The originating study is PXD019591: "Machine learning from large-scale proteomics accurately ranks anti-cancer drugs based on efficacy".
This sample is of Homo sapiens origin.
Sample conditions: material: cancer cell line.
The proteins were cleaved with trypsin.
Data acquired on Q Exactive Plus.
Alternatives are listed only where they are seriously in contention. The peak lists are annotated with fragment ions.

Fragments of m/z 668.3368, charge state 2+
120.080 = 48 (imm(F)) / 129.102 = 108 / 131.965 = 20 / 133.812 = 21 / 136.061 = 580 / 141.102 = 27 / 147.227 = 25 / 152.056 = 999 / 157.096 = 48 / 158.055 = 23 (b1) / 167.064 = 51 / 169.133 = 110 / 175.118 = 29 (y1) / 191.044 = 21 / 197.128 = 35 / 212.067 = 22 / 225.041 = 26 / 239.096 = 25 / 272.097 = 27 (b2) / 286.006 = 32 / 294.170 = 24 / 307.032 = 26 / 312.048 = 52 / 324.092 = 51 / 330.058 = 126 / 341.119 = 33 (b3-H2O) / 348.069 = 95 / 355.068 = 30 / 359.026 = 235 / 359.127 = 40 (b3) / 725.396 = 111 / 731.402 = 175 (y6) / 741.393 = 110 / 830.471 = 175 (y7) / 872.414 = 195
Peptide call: (carb)-NNSFVNEIISR [40%]
Neutral mass: 1334.659 Da